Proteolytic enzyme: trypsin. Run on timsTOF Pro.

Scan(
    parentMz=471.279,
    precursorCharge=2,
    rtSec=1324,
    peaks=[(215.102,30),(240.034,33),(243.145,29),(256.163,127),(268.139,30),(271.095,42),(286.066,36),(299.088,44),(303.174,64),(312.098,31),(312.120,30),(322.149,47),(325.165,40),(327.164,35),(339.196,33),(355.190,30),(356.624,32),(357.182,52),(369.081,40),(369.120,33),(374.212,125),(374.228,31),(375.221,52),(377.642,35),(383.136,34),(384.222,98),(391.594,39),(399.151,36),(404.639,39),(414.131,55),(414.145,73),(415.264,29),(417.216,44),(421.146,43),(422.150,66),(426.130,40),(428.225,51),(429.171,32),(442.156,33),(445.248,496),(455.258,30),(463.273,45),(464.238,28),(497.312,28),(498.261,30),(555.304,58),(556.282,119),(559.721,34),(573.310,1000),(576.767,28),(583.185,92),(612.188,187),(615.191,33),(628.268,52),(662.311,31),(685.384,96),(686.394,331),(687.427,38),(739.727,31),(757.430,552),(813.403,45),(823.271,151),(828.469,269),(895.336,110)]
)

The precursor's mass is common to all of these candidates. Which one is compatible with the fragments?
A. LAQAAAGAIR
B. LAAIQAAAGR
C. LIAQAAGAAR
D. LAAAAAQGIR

Candidate B: LAAIQAAAGR. Compare the matched b and y ions: 4 for A, 9 for B, 4 for C and 4 for D.

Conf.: 99%
Explained peaks: 573.31: y6 | 757.43: y8 | 445.25: y5 | 686.39: y7 | 828.47: y9 | 256.16: b3 | 374.21: y4 | 556.28: y6-NH3 | 384.22: internal AAIQ | 303.17: y3 | 357.18: y4-NH3 | 428.23: y5-NH3 | 497.31: b5